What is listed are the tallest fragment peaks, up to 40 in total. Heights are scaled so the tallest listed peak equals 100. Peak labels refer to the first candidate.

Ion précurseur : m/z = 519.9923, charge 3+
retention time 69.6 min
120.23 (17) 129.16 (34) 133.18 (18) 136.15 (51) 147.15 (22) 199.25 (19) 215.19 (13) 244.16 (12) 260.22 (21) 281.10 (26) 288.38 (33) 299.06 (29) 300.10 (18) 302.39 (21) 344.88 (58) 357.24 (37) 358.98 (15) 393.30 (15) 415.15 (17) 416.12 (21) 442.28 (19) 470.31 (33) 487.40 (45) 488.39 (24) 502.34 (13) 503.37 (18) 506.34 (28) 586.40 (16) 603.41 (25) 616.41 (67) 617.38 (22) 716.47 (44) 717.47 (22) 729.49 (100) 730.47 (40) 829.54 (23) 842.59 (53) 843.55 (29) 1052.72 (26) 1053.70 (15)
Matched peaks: {"129.16": "y1-H2O", "136.15": "Imm-Y", "147.15": "y1", "215.19": "b2", "244.16": "y4 2+", "260.22": "y2", "302.39": "b5 2+", "358.98": "b6 2+", "415.15": "b7 2+", "470.31": "y4-NH3", "487.40": "y4", "506.34": "b4", "586.40": "b5-NH3", "603.41": "b5", "616.41": "y5", "617.38": "y5 isotope", "716.47": "b6", "717.47": "b6 isotope", "729.49": "y6", "730.47": "y6 isotope", "829.54": "b7", "842.59": "y7", "843.55": "y7 isotope", "1052.72": "y9"}
Shortlist:
- LTKYPLLLENIIK | high, 99%
Modified residues: none; Error: +0.6 ppm; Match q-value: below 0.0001; From protein: Rho guanine nucleotide exchange factor 11 (Arhgef11, Q68FM7); Position in protein: 912-924; Order not fixed by the main ion series: L1-T2, K3-Y4, N10-I11

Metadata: Origin (species): Mus musculus. Digested with trypsin. Instrument: Orbitrap Fusion, HCD. Fragment m/z values are accurate only to about 0.5.